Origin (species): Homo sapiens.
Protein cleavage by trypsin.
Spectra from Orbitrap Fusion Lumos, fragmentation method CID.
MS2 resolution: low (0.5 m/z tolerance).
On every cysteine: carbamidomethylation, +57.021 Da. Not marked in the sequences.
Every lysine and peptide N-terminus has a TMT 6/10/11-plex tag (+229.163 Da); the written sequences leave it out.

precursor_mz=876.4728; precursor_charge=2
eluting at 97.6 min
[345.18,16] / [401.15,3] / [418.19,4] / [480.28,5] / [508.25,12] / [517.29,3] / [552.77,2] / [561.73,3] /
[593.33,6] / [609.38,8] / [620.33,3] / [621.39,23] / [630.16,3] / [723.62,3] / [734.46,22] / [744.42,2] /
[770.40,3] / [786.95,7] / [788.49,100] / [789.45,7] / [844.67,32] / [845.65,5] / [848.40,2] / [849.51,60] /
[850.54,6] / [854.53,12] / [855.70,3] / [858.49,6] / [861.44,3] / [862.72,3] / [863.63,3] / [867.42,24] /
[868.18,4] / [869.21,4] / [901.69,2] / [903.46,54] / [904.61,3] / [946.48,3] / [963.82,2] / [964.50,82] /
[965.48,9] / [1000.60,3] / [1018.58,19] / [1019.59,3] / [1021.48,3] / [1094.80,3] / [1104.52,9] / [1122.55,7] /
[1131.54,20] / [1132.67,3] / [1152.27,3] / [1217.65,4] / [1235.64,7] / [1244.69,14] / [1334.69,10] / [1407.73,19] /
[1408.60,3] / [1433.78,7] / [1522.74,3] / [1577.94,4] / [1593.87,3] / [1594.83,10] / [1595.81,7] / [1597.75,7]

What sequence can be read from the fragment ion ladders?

For precursor m/z 876.4728 and charge 2+: neutral mass 1750.931 Da.

y ions: C-terminus first, starting mass water plus a proton (19.018):
y(n) 418.19: +399.17 = a gap, not read here
y(n) 517.29: +99.10 = V
y(n) 788.49: +271.20 = a mass that would fit D + R
y(n) 903.46: +114.97 = D
y(n) 1018.58: +115.12 = D
y(n) 1131.54: +112.96 = L/I
y(n) 1244.69: +113.15 = L/I
y(n) 1407.73: +163.04 = Y
What is left from the last y ion to MH+: 344.21 = D with the terminal +229.16

Starting from a proton (1.007), the b series reads from the N-terminus:
b1 345.18: +344.17 = D with the terminal +229.16
b2 508.25: +163.07 = Y
b3 621.39: +113.14 = L/I
b4 734.46: +113.07 = L/I
b5 849.51: +115.05 = D
b6 964.50: +114.99 = D
b7 1021.48: +56.98 = G
b8 1122.55: +101.07 = T
b9 1235.64: +113.09 = L/I
b10 1334.69: +99.05 = V
b11 1433.78: +99.09 = V
b13 1577.94: +144.16 = a mass that would fit G + S
Step from the last b ion to MH+ less water: 155.99 = R

Result: DYLLDDGTLVV<144.16>R, incomplete where a mass is shown. Each L may be isoleucine.

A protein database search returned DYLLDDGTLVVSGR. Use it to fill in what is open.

144.16: SG, 144.053 by calculation
Calculated mass 1750.930 Da; observed 1750.931 Da.

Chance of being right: 99%
Peak assignments:
- 788.49: y8
- 964.50: b6
- 849.51: b5
- 903.46: y9
- 867.42: precursor-H2O²⁺
- 621.39: b3
- 734.46: b4
- 1131.54: y11
- 1407.73: y13
- 1018.58: y10
- 345.18: b1
- 1244.69: y12
- 508.25: b2
- 1334.69: b10
- 1104.52: b8-H2O
- 965.48: b6 M+1
- 789.45: y8 M+1
- 1122.55: b8
- 1235.64: b9
- 1433.78: b11
- 593.33: a3
- 850.54: b5 M+1
- 480.28: a2
- 1577.94: b13
- 418.19: y4
- 1217.65: b9-H2O
- 1019.59: y10 M+1
- 770.40: y8-H2O
- 1021.48: b7
- 1000.60: y10-H2O
- 904.61: y9 M+1
- 946.48: b6-H2O
- 1132.67: y11 M+1
- 401.15: y4-NH3
- 1408.60: y13 M+1
- 517.29: y5